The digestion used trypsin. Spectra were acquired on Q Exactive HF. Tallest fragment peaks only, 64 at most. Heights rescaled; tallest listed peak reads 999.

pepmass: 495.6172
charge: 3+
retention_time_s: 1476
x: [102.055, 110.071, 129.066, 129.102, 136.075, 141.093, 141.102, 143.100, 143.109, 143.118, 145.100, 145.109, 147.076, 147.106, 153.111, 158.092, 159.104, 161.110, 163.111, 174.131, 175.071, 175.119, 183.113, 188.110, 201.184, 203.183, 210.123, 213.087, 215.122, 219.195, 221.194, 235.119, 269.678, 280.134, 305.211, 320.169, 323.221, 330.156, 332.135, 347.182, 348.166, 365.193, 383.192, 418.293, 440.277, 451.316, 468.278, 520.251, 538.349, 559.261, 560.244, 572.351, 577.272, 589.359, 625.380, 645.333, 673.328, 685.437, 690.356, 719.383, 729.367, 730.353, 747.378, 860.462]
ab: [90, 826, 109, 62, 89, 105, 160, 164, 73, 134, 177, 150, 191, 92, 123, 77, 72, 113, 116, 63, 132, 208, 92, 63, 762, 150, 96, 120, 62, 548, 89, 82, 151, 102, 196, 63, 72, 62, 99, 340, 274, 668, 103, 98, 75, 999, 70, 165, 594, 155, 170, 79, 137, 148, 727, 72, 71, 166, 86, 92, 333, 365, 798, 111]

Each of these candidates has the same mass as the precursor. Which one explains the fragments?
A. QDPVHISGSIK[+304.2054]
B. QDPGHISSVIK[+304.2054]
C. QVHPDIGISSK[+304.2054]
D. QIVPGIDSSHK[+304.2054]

Chosen: C (QVHPDIGISSK[+304.2054]). b and y ions with a match: 3 for A, 1 for B, 9 for C and 1 for D.

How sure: high
Labelled peaks: immonium H 110.071, internal-SS-CO 147.076, internal-SS 175.071, b(2)-H2O 210.123, internal-PD 213.087, internal-HP 235.119, y(2) 2+ 269.678, b(5)-H2O 2+ 280.134, whole tag 305.211, b(3)-H2O 347.182, b(3)-NH3 348.166, b(3) 365.193, internal-PDIG 383.192, y(1) 451.316, y(2) 538.349, b(5)-H2O 559.261, b(5)-NH3 560.244, b(5) 577.272, y(3) 625.380, b(6)-NH3 673.328, b(6) 690.356, a(7) 719.383, b(7)-H2O 729.367, b(7)-NH3 730.353, b(7) 747.378, b(8) 860.462